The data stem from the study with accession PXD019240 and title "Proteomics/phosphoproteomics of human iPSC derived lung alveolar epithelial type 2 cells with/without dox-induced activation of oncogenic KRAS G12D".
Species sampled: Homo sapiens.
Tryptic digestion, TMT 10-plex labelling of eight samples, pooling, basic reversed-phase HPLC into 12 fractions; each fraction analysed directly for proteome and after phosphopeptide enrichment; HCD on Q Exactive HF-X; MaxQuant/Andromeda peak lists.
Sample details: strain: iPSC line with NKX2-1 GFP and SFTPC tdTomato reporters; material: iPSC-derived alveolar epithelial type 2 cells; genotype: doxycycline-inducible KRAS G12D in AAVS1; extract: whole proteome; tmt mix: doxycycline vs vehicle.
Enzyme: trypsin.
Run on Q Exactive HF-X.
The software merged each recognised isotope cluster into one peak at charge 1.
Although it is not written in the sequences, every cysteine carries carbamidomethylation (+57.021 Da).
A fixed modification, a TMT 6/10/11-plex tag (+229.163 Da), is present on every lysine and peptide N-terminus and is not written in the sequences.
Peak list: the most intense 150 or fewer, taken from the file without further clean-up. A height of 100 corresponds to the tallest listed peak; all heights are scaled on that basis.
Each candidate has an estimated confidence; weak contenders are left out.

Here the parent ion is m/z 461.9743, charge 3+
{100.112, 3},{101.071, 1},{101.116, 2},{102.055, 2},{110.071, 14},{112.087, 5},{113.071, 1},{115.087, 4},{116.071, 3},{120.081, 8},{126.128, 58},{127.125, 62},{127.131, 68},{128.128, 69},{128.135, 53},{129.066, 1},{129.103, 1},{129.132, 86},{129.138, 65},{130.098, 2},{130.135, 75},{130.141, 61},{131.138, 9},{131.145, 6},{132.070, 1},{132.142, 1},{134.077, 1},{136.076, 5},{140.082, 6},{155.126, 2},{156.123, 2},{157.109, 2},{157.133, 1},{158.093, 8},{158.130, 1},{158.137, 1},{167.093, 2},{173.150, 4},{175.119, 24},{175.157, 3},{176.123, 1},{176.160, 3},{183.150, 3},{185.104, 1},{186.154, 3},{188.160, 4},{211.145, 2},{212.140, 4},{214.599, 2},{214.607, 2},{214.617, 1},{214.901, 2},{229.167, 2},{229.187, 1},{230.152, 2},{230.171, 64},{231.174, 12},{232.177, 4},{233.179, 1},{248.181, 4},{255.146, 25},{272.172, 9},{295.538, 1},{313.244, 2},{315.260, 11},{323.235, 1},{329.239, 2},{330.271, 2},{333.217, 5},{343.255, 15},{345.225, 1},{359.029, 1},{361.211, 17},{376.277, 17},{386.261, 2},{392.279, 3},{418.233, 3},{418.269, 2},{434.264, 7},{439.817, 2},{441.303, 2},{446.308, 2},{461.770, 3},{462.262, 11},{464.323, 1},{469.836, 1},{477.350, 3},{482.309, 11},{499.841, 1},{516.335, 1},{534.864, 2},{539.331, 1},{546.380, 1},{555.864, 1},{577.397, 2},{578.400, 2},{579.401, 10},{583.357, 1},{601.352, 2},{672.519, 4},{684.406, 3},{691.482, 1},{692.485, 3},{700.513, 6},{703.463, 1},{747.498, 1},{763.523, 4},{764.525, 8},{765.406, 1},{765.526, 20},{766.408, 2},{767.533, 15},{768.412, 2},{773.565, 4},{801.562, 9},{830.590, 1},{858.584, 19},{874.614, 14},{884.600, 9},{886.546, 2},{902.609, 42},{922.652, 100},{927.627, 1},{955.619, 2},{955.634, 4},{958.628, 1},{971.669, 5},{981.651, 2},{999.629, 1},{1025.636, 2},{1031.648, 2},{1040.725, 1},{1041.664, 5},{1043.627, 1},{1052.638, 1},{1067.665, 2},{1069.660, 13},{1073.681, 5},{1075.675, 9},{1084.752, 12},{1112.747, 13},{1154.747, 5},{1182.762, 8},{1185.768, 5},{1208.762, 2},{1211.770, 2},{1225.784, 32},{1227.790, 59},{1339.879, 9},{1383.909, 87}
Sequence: LKTTPLPR
Posterior probability: 99%
PTMs: only the fixed ones
Calculated mass: 1382.9015 Da
Mass error: -0.3 ppm
Matched intensity: 64%
Protein: Haloacid dehalogenase-like hydrolase domain-containing 5 (HDHD5, Q9BXW7)
Protein positions: 176-183
Residues the ladder does not order: P5-L6
Explained peaks:
mz,ion
175.119,y1+
272.172,y2+
482.309,y4+
583.357,y5+
684.406,y6+
1041.664,y7+
343.255,b1+
700.513,b2+
801.562,b3+
902.609,b4+
1112.747,b6+
157.109,y1-H2O+
158.093,y1-NH3+
255.146,y2-NH3+
392.279,b3-H2O++
884.600,b4-H2O+
981.651,b5-H2O+
315.260,a1+
672.519,a2+
773.565,a3+
874.614,a4+
1084.752,a6+
1383.909,precursor+
112.087,Imm-R-NH3
230.171,whole tag
126.128,tag reporter
127.125,tag reporter
127.131,tag reporter
128.128,tag reporter
128.135,tag reporter
129.132,tag reporter
129.138,tag reporter
130.135,tag reporter
130.141,tag reporter
131.138,tag reporter
131.145,tag reporter
132.142,tag reporter isotope
176.123,y1+ isotope
231.174,whole tag isotope
232.177,whole tag 2nd isotope
233.179,whole tag 3rd isotope